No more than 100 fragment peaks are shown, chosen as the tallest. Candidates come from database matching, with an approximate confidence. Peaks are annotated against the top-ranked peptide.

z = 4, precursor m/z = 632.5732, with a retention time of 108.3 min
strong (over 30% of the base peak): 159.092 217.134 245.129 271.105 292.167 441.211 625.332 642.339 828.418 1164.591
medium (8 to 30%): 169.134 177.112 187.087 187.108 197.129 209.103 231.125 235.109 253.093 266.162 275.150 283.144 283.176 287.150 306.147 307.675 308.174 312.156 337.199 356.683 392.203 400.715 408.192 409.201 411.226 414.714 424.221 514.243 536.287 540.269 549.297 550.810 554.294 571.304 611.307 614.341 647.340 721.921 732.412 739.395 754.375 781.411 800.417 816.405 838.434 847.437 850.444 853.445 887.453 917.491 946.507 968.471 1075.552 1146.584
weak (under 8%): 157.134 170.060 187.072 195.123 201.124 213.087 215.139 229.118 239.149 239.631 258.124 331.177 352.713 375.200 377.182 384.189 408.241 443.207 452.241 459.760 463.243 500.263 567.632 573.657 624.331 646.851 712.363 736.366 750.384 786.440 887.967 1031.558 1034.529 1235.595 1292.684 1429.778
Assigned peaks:
  271.105 y2 +HD
  384.189 y3 +L
  441.211 y4 +G
  554.294 y5 +L
  625.332 y6 +A
  754.375 y7 +E
  853.445 y8 +V
  968.471 y9 +D
  1164.591 y11 +PV
  1292.684 y12 +K
  646.851 y12(2+)
  850.444 y15(2+) +PFY
  266.162 b2 +KH
  337.199 b3 +A
  408.241 b4 +A
  571.304 b5 +Y
  642.339 b6 +A
  828.418 b7 +W
  414.714 b7(2+)
  463.243 b8(2+) +P
  1235.595 b10 +FY
  253.093 y2-18
  536.287 y5-18
  736.366 y7-18
  1146.584 y11-18
  624.331 b6-18
  614.341 a6
  169.134 int(PV-28)
  197.129 int(PV)
  201.124 int(VE-28)
  209.103 int(HA)
  217.134 int(PF-28)
  229.118 int(VE)
  235.109 int(AY)
  245.129 int(PF)
  258.124 int(AW)
  292.167 int(YK)
  306.147 int(AAY)
  308.174 int(GLH)
  312.156 int(PVD)
  377.182 int(AAYA)
  408.192 int(PFY)
  411.226 int(PVDV)
  443.207 int(HAAY)
  540.269 int(PVDVE)
  611.307 int(PVDVEA)
  732.412 int(PFYKPV)
  159.092 immonium W
Candidates: {"KHAAYAWPFYKPVDVEALGLHD": "confident"}
Formula: C121H171N29O31 | Calculated monoisotopic mass: 2526.2696 Da | Mass error: -2.3 ppm | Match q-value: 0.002 | Protein match: Bromodomain-containing protein 4 (BRD4, O60885) | Observed mass: 2526.264 Da | Cleavage: one end was not made by the enzyme

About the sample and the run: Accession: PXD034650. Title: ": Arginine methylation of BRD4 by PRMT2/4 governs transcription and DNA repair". The sample was obtained from Homo sapiens. Myc-BRD4 immunoprecipitated from transfected HEK293T, SDS-PAGE band excised, in-gel trypsin digestion; nanoLC C18 (50 cm) 180 min gradient on Orbitrap Fusion Lumos, DDA with alternating HCD/ETD. The sample: strain: HEK293T; material: Myc-BRD4 immunoprecipitate gel band; genotype: overexpression of Myc-BRD4. The proteins underwent trypsin digestion. MS/MS on Orbitrap Fusion Lumos, fragmentation by HCD.